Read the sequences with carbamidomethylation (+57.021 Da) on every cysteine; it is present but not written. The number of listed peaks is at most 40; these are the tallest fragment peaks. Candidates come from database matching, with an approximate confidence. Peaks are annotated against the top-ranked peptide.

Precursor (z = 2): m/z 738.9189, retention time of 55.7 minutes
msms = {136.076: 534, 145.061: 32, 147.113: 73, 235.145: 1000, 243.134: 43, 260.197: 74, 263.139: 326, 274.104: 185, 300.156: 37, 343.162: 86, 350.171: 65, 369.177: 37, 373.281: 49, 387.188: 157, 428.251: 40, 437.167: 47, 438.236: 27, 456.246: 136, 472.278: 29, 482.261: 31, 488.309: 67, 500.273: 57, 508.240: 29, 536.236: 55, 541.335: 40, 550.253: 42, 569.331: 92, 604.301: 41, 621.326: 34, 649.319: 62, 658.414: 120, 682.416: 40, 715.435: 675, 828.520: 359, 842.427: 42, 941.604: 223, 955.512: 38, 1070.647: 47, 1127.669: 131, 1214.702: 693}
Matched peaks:
136.076: immonium Y
145.061: SG internal
147.113: y1
235.145: a2
243.134: EL internal
260.197: y2
263.139: b2
274.104: SGE internal
300.156: GEL internal
343.162: GGLD internal
350.171: b3
373.281: y3
387.188: SGEL internal
488.309: y4
508.240: a5
536.236: b5
621.326: a6
649.319: b6
658.414: y6
715.435: y7
828.520: y8
941.604: y9
1070.647: y10
1127.669: y11
1214.702: y12
First choice: YVSGELIGGLDIIK (high, 99%)
PTMs: none
Chemical formula: C68H113N15O21
Monoisotopic mass: 1475.8235 Da
Share of listed intensity explained: 87%
Backbone bonds with an ion: 11 of 13

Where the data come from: Organism of origin: Homo sapiens. The method of fragmentation was HCD.